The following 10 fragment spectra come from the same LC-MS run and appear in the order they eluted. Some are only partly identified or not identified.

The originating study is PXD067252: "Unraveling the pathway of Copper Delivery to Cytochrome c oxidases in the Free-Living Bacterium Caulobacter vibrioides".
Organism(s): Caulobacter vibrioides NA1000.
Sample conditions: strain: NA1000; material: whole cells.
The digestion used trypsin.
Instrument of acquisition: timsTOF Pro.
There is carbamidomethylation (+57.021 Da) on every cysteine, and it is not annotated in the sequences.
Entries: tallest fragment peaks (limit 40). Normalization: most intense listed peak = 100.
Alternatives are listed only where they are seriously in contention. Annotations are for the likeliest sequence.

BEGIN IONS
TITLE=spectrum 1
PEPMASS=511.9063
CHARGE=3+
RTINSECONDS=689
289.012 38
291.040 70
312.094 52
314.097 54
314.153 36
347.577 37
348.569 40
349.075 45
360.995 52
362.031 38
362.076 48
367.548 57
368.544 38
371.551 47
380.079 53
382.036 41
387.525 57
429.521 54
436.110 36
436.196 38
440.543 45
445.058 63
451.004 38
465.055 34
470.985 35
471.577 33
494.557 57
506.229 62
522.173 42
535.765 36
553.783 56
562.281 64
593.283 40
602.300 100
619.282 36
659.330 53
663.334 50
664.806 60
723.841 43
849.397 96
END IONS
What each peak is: 602.300 (y12²⁺), 849.397 (y9), 562.281 (y6), 506.229 (parent-NH3³⁺), 314.097 (b3-NH3), 663.334 (y7), 723.841 (y14²⁺), 436.196 (b8²⁺)
ID: SENPEKGETTAGGEK
Confidence: strong, 90%
Close rivals: n/a
Elemental formula: C61H100N18O28
Mass error: +1.1 ppm
Share of listed intensity explained: 26%
Measured neutral mass: 1532.697 Da
Residues whose order the peaks leave open: E2-N3, P4-K6, G7-E8, T10-K15

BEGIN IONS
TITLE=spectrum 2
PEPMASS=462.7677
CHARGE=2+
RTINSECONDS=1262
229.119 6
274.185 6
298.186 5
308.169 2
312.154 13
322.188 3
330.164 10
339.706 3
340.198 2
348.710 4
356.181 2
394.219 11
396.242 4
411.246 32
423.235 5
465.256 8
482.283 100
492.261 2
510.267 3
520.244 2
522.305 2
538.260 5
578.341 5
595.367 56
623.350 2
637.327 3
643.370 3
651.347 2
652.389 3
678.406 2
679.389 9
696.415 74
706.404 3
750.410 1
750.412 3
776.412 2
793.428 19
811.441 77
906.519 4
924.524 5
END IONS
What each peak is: 482.283 (y4), 811.441 (y7), 696.415 (y6), 595.367 (y5), 411.246 (y3), 793.428 (y7-H2O), 312.154 (b3-H2O), 394.219 (y3-NH3), 330.164 (b3), 679.389 (y6-NH3), 465.256 (y4-NH3), 274.185 (y2), 229.119 (b2), 298.186 (y5²⁺), 578.341 (y5-NH3), 924.524 (parent), 423.235 (internal-TLAH), 348.710 (y6²⁺), 322.188 (internal-LAH), 750.412 (b7), 339.706 (y6-H2O²⁺), 651.347 (b6), 623.350 (a6), 678.406 (y6-H2O), 340.198 (y6-NH3²⁺), 308.169 (internal-AHV)
ID: LDTLAHVR
Confidence: very strong, 99%
Close rivals: n/a
Elemental formula: C40H69N13O12
Mass error: +2.1 ppm
Share of listed intensity explained: 92%
Measured neutral mass: 923.521 Da
Residues whose order the peaks leave open: none

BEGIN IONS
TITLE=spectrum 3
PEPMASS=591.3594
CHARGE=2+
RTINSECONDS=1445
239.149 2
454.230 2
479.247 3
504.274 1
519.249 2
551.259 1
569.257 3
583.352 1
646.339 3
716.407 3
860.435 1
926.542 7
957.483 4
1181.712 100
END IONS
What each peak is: 1181.712 (parent), 926.542 (y9), 716.407 (y7), 239.149 (b2-NH3)
ID: VRPLTLGQAAR
Confidence: weak, 60%
Close rivals: n/a
Measured neutral mass: 1180.704 Da

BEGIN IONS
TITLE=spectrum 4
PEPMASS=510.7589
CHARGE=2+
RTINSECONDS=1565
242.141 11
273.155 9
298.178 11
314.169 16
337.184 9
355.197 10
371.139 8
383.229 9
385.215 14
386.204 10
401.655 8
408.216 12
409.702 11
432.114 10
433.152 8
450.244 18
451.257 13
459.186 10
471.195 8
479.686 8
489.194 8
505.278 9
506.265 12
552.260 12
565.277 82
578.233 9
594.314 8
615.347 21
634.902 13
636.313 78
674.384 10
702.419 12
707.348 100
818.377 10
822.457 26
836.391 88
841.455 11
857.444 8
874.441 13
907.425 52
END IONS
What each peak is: 707.348 (y7), 836.391 (y8), 565.277 (y5), 636.313 (y6), 907.425 (y9), 450.244 (y4), 314.169 (b3), 385.215 (b4), 818.377 (y8-H2O)
ID: LAEAADAFGR
Confidence: very strong, 99%
Close rivals: n/a
Elemental formula: C44H69N13O15
Mass error: -0.4 ppm
Share of listed intensity explained: 58%
Measured neutral mass: 1019.503 Da
Residues whose order the peaks leave open: A7-R10

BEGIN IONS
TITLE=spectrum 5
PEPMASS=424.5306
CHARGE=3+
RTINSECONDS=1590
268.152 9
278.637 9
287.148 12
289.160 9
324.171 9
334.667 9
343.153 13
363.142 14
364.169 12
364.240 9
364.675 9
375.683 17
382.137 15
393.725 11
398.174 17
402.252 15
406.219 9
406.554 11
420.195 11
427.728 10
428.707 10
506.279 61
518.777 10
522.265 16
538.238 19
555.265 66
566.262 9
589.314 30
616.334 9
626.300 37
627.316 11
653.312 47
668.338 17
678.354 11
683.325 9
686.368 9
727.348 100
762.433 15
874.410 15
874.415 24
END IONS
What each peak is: 727.348 (y6), 555.265 (y4), 626.300 (y5), 874.415 (y7), 538.238 (y4-NH3), 398.174 (b3), 428.707 (y7-H2O²⁺), 289.160 (y2)
ID: SYFFTAHENR
Confidence: very strong, 99%
Close rivals: n/a
Elemental formula: C58H78N16O17
Mass error: -2.4 ppm
Share of listed intensity explained: 37%
Measured neutral mass: 1270.570 Da
Residues whose order the peaks leave open: S1-F3, H7-E8, N9-R10

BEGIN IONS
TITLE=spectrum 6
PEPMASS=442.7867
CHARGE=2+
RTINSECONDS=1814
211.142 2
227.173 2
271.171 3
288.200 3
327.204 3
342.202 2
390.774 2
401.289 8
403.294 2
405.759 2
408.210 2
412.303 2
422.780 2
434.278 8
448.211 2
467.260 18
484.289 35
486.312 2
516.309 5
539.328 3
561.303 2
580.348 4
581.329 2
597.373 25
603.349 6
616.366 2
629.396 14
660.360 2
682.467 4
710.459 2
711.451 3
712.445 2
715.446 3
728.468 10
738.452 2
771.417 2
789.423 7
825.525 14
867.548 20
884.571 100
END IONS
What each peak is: 884.571 (parent), 484.289 (b4), 597.373 (b5), 467.260 (b4-NH3), 629.396 (y5), 728.468 (y6), 434.278 (parent-NH3²⁺), 401.289 (y3), 516.309 (y4), 580.348 (b5-NH3), 288.200 (y2), 711.451 (y6-NH3), 342.202 (internal-LDL), 710.459 (b6)
ID: RVLDLIR
Confidence: strong, 95%
Close rivals: n/a
Elemental formula: C39H73N13O10
Mass error: -1.7 ppm
Share of listed intensity explained: 71%
Measured neutral mass: 883.559 Da
Residues whose order the peaks leave open: none

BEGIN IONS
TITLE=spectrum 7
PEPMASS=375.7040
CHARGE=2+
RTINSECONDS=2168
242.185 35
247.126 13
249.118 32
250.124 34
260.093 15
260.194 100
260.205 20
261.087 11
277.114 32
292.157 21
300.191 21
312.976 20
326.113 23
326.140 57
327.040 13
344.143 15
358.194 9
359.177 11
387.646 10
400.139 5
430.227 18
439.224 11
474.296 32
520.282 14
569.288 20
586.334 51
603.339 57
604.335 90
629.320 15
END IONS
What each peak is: 604.335 (b5), 603.339 (y6), 586.334 (b5-H2O)
ID: FLETLAG
Confidence: strong, 90%
Close rivals: n/a
Elemental formula: C35H55N7O11
Mass error: -3.3 ppm
Share of listed intensity explained: 25%
Measured neutral mass: 749.393 Da
Residues whose order the peaks leave open: L2-L5, A6-G7

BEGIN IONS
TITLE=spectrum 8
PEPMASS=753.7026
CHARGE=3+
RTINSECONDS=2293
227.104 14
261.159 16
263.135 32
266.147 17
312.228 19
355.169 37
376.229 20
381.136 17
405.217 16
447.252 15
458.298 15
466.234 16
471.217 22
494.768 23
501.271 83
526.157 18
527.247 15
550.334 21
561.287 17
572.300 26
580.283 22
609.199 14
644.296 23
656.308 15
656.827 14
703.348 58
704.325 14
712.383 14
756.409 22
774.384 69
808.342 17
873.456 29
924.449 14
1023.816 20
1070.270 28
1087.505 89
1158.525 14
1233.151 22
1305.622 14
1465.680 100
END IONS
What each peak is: 1087.505 (b11), 501.271 (y5), 774.384 (y8), 703.348 (y7), 263.135 (b2), 873.456 (y9), 572.300 (y6), 376.229 (b3), 447.252 (b4), 227.104 (internal-PE), 1158.525 (b12)
ID: VYLANGDPEGAAEVVAMAPADAK
Confidence: strong, 90%
Close rivals: n/a
Elemental formula: C98H155N25O34S
Mass error: -1.3 ppm
Share of listed intensity explained: 42%
Measured neutral mass: 2258.086 Da
Residues whose order the peaks leave open: V1-Y2, N5-A11, E13-V14, P19-K23

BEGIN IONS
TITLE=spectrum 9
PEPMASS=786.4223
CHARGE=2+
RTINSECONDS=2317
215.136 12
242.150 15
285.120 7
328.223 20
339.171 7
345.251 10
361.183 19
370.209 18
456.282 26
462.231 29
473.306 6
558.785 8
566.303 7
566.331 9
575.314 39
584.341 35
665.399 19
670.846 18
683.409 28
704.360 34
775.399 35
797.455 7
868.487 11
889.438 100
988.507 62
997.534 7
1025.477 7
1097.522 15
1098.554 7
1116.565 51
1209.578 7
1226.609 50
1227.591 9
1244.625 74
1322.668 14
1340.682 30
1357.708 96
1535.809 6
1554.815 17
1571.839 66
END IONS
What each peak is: 889.438 (y8), 1357.708 (y12), 1244.625 (y11), 1571.839 (parent), 988.507 (y9), 1116.565 (y10), 1226.609 (y11-H2O), 575.314 (y5), 775.399 (y7), 584.341 (b5), 704.360 (y6), 1340.682 (y12-NH3), 462.231 (y4), 683.409 (b6), 456.282 (b4), 328.223 (b3), 665.399 (b6-H2O), 361.183 (y3), 370.209 (internal-IQQ), 670.846 (y12-NH3²⁺), 242.150 (internal-IQ), 215.136 (b2), 868.487 (b8), 1227.591 (y11-NH3), 566.331 (b5-H2O), 558.785 (y10²⁺), 797.455 (b7), 997.534 (b9), 1098.554 (y10-H2O)
ID: TIIQQVNAELTGER
Confidence: very strong, 99%
Close rivals: n/a
Elemental formula: C66H114N20O24
Mass error: -0.9 ppm
Share of listed intensity explained: 90%
Measured neutral mass: 1570.830 Da
Residues whose order the peaks leave open: T1-I2, G12-R14

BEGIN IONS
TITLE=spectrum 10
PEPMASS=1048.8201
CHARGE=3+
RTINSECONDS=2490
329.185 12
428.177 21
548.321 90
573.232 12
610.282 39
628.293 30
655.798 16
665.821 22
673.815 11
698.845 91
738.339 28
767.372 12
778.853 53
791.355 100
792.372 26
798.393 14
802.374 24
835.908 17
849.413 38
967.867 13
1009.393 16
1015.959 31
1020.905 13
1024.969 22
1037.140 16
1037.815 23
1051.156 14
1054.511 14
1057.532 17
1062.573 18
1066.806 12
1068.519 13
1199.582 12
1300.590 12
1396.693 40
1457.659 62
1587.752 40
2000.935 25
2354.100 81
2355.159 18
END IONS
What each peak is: 791.355 (b8), 698.845 (y12²⁺), 548.321 (y4), 2354.100 (y21), 1457.659 (b15-H2O), 778.853 (y13²⁺), 1396.693 (y12), 610.282 (b7-H2O), 849.413 (y7), 628.293 (b7), 2000.935 (y17), 428.177 (b5), 329.185 (internal-GASL)
ID: DPSGASLYPGQATTELCPTTTFDGEPLYR
Confidence: strong, 90%
Close rivals: n/a
Elemental formula: C137H206N34O49S
Mass error: -0.3 ppm
Share of listed intensity explained: 58%
Measured neutral mass: 3143.438 Da
Residues whose order the peaks leave open: D1-A5, S6-L7, P9-A12, T13-L16, P18-F22, D23-E25, P26-R29